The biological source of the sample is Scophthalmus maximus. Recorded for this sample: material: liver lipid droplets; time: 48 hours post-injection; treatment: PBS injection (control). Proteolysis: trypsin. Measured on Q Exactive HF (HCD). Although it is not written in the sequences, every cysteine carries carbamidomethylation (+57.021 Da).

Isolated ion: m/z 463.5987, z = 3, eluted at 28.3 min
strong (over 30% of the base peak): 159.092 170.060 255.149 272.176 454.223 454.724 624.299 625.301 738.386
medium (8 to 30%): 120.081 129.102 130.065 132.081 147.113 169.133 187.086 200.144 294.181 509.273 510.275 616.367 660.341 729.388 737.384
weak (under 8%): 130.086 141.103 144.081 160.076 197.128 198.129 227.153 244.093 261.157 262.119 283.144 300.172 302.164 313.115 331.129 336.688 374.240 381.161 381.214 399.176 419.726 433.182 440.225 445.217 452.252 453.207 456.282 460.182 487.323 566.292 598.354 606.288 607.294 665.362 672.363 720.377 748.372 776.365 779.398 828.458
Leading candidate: KVVEM[Oxidation]GLEILNK
Confidence in the match: 90%
Modifications: oxidation on M5; Formula: C61H109N15O19S; Precursor mass error: -0.2 ppm; Matched intensity: 10%; Neutral mass: 1387.774 Da
Identified fragments:
m/z 129.10: y1-H2O
m/z 130.09: y1-NH3
m/z 147.11: y1
m/z 261.16: y2
m/z 300.17: y5-NH3^2
m/z 302.16: b5^2
m/z 374.24: y3
m/z 456.28: b4
m/z 487.32: y4
m/z 598.35: y5-H2O
m/z 616.37: y5
m/z 660.34: b6